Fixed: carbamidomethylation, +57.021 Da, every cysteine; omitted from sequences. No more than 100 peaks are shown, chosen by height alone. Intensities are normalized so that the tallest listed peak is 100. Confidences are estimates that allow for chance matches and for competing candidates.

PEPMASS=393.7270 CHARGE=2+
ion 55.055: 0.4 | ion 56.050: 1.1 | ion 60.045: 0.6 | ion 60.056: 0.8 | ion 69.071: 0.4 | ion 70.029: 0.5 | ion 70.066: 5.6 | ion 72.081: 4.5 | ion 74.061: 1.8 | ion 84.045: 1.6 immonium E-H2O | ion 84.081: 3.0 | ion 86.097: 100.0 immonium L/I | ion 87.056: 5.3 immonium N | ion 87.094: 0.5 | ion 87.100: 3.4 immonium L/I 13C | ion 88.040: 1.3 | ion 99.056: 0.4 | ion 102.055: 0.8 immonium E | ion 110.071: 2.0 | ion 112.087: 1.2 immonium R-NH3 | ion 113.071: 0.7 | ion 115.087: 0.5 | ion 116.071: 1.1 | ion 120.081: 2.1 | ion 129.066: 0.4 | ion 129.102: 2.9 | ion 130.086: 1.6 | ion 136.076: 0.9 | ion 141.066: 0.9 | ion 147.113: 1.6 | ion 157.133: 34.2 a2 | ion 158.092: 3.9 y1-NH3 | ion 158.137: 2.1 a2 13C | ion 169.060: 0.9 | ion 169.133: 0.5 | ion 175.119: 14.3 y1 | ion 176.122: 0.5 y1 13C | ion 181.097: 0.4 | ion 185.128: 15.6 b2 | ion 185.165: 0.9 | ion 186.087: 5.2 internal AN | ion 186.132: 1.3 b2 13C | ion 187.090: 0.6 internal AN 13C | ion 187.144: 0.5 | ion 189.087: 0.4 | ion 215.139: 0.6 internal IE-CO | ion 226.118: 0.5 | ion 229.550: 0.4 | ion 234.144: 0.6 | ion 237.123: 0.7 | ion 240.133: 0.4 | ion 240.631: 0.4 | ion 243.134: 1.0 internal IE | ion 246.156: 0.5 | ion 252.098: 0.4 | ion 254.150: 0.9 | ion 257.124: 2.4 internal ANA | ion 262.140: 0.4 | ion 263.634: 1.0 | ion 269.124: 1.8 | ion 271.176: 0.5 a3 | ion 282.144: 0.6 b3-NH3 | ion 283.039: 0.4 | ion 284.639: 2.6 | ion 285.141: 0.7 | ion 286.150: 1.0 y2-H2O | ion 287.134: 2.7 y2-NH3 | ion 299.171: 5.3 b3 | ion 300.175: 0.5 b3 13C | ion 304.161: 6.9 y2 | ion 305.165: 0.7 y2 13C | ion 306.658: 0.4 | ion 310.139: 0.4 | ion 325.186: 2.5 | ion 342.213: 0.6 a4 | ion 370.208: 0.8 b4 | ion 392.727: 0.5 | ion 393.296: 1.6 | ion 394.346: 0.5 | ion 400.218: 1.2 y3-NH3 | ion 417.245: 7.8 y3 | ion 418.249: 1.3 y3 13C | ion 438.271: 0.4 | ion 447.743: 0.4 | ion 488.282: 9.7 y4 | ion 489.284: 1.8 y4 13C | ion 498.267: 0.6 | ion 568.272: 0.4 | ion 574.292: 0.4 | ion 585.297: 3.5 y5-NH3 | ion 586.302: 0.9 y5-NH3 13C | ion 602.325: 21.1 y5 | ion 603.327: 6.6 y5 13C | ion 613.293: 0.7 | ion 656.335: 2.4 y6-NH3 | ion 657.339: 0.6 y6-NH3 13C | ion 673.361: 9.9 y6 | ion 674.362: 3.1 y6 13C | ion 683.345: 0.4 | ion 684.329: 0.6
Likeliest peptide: LANAIER
ID confidence: 99%
Modifications: none
Theoretical neutral mass: 785.4396 Da
Precursor mass error: -0.1 ppm
Matched intensity: 82%
Bond coverage: 6 of 6
Measured neutral mass: 785.439 Da

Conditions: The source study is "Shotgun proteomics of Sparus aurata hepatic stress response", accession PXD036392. The sample originates from Sparus aurata. Sample conditions: material: liver; trial: overcrowding; time: 54 days. The sample was digested using trypsin. Instrument used: Q Exactive.